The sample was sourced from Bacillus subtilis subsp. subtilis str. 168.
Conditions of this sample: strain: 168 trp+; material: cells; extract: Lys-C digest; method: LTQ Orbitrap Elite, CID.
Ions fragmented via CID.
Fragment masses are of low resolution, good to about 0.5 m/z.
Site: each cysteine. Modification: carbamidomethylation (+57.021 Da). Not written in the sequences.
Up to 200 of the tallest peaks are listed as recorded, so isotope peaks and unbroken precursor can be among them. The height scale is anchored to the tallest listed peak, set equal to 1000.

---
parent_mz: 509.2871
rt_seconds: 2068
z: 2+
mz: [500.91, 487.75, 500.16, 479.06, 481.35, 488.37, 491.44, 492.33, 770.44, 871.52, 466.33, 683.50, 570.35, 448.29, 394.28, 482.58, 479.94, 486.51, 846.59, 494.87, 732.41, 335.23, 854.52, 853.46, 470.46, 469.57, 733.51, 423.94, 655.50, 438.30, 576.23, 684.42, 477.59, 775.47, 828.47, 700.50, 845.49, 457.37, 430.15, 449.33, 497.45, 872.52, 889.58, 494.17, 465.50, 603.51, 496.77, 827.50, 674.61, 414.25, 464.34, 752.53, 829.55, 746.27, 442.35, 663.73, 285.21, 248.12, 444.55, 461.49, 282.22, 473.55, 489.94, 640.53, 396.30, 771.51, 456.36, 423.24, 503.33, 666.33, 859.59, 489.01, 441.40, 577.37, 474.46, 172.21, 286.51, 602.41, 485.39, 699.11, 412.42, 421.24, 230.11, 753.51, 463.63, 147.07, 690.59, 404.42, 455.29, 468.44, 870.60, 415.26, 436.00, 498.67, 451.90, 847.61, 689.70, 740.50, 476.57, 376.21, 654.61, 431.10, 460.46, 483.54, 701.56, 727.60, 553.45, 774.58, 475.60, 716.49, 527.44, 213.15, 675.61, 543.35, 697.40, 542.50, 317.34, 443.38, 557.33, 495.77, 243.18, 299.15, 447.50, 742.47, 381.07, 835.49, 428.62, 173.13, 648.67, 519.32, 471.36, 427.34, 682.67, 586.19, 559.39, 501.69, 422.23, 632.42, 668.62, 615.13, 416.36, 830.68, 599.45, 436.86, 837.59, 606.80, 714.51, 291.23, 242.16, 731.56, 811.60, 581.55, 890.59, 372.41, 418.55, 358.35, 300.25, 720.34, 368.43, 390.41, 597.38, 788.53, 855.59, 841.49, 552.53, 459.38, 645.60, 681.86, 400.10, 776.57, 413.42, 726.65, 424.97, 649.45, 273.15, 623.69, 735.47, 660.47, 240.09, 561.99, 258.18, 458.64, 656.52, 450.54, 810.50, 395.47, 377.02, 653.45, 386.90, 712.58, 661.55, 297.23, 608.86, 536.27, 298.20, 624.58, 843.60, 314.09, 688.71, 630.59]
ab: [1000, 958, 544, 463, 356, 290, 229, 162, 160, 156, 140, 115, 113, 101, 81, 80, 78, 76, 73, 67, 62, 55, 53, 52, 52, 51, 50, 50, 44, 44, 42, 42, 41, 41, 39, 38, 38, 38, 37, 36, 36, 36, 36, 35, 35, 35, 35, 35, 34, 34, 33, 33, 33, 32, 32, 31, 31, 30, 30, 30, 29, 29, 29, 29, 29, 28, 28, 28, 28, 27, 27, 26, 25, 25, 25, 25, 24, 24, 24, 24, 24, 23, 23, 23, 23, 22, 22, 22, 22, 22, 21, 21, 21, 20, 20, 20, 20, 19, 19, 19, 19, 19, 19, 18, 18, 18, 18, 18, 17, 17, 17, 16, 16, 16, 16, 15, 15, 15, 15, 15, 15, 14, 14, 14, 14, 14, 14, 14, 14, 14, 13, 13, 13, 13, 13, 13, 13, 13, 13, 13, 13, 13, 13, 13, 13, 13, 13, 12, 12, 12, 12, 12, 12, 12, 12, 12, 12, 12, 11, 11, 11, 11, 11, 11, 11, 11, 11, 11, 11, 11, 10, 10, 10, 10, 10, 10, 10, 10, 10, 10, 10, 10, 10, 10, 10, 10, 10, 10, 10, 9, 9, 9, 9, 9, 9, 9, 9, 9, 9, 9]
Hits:
1) [+43.0058]-QIRELSTK | fairly high, 85%
Calculated monoisotopic mass: 1016.5615 Da | Precursor error: -1.8 ppm | Matched intensity: 20% | Bonds covered: 7 of 7 | From protein: Iron uptake system component EfeM (efeM, P39596) | Location: 363-370 | Taxon: Bacillus subtilis | Order not fixed by the main ion series: none
Peak assignments:
* 500.16 = precursor-H2O²⁺
* 770.44 = b(6)
* 871.52 = b(7)
* 683.50 = b(5)
* 570.35 = b(4)
* 448.29 = y(4)
* 846.59 = y(7)
* 335.23 = y(3)
* 854.52 = b(7)-NH3
* 853.46 = b(7)-H2O
* 684.42 = b(5) isotope
* 449.33 = y(4) isotope
* 872.52 = b(7) isotope
* 752.53 = b(6)-H2O
* 285.21 = b(2)
* 248.12 = y(2)
* 771.51 = b(6) isotope
* 423.24 = b(3)-H2O
* 441.40 = b(3)
* 172.21 = b(1)
* 147.07 = y(1)
* 847.61 = y(7) isotope
* 855.59 = b(7)-NH3 isotope